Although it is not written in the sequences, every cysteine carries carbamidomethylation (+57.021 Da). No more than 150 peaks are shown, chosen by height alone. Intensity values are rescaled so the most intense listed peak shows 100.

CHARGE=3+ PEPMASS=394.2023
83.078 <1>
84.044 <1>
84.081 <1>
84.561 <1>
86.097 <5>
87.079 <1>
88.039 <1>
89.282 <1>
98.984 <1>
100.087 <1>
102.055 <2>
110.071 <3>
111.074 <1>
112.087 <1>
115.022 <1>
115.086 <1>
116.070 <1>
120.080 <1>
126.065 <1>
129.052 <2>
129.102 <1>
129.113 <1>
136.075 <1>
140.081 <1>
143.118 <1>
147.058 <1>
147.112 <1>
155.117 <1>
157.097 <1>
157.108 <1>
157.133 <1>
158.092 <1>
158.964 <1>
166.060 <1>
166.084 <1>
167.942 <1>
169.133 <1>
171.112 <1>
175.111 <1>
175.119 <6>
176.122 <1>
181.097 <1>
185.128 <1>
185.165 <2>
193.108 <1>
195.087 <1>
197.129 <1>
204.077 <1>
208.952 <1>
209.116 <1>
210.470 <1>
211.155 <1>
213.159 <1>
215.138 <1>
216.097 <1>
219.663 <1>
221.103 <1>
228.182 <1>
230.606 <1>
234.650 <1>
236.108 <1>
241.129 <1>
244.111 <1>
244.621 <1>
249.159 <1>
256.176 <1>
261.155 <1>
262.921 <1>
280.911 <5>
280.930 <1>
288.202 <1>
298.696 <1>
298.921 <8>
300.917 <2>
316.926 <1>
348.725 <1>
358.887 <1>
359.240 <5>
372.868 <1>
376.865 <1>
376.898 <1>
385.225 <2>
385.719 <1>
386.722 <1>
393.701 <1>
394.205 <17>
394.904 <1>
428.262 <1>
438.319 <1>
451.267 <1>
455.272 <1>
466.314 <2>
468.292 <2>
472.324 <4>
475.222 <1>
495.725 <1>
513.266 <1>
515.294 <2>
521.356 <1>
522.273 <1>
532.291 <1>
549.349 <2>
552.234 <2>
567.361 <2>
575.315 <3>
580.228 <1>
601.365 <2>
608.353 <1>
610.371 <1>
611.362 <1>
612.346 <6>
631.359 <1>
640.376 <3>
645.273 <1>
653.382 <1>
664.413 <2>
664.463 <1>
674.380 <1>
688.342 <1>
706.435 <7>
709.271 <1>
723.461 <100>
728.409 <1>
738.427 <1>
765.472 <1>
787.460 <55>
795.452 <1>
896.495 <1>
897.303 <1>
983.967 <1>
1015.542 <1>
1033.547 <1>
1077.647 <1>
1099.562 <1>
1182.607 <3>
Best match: M(+15.99)HTGHEIAIR
Estimated confidence: very likely, 90%
Formula: C49H81N17O15S
Precursor mass error: +2.7 ppm
Matched intensity: 19%
Bond coverage: 9 of 9
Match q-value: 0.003
Protein's organism: Candidatus Nitrosocaldus
Peak assignments:
175.119	y1+ +R
288.202	y2+ +I
359.240	y3+ +A
472.324	y4+ +I
601.365	y5+ +E
738.427	y6+ +H
795.452	y7+ +G
896.495	y8+ +T
1033.547	y9+ +H
580.228	b5+
709.271	b6+ +E
157.108	y1-H2O+
158.092	y1-NH3+
1015.542	y9-H2O+
221.103	b2-CH4SO+
645.273	b6-CH4SO+
552.234	a5+
372.868	precursor-CH4SO+++
394.205	precursor+++
84.044	imm(E-H2O)
86.097	imm(L/I)
102.055	imm(E)
110.071	imm(H)
112.087	imm(R-NH3)
129.113	imm(R)
111.074	imm(H) M+1
176.122	y1+ M+1

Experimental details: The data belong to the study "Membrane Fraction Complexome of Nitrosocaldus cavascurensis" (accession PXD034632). The sample was sourced from Candidatus Nitrosocaldus cavascurensis. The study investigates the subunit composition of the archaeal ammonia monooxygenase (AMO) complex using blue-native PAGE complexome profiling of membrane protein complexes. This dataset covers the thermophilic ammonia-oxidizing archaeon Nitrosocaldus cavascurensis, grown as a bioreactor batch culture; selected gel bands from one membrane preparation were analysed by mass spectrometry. The sample: material: cell membrane fraction; medium: freshwater medium with 1 mM ammonium chloride and 1 mM pyruvate; setting: bioreactor batch culture at 68 °C, pH 7.0; extract: n-dodecyl-beta-D-maltoside solubilized membrane proteins, blue-native PAGE gel bands. Digestion of the proteins employed trypsin. Spectrometer: Q Exactive HF. Note that fragments of known charge are reported as if singly charged.